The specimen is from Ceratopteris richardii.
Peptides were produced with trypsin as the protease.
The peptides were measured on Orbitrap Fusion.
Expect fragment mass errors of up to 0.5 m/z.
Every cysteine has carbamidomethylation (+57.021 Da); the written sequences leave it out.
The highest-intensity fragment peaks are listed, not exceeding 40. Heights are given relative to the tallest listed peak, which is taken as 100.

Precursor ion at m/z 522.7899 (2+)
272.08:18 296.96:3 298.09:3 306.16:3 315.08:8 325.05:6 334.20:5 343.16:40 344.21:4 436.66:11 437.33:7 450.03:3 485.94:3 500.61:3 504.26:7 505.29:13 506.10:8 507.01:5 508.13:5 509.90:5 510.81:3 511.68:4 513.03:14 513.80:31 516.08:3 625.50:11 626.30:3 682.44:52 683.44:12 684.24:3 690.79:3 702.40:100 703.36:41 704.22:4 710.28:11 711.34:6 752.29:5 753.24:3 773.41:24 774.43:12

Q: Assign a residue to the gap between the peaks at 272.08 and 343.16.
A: It works out to 71.08, which fits alanine (A) (residue mass 71.04).

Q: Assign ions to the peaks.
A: 272.08 -> b_3 | 315.08 -> a_4 | 325.05 -> b_4-H2O | 343.16 -> b_4 | 436.66 -> y_8++ | 513.80 -> prec-H2O++ | 702.40 -> y_6 | 703.36 -> y_6 13C | 773.41 -> y_7 | 774.43 -> y_7 13C

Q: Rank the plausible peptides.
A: {"GDVAPPFTLK": "firm"}

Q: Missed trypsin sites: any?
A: None were missed.